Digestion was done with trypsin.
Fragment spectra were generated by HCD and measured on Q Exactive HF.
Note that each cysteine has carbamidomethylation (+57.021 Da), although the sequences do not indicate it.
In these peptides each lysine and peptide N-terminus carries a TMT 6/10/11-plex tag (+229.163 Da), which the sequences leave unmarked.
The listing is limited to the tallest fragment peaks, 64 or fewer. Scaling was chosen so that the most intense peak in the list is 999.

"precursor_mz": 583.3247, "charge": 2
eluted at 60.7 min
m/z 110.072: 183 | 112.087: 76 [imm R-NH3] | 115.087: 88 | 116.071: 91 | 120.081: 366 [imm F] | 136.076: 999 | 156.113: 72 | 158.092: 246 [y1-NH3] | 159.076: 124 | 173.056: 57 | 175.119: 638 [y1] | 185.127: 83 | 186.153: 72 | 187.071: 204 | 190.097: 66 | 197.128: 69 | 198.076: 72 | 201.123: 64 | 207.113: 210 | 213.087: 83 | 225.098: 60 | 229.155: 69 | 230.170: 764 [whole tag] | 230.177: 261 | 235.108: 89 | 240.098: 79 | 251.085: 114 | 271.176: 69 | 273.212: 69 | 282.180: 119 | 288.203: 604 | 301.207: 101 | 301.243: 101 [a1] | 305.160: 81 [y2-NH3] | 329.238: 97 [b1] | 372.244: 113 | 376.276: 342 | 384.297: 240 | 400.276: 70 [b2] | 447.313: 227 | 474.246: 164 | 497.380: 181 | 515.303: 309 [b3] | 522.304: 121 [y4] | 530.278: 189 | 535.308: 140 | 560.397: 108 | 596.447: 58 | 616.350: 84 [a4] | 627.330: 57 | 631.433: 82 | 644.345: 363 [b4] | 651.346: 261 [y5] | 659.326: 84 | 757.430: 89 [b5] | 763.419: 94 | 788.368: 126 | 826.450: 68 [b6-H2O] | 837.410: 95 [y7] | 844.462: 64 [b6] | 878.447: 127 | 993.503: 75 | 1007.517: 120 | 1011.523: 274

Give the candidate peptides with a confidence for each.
{"VADEISFR": 0.99}

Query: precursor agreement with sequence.
Expected m/z 583.3244; deviation +0.6 ppm.

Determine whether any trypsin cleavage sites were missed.
The peptide contains none.

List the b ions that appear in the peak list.
b1, b2, b3, b4, b5 and b6.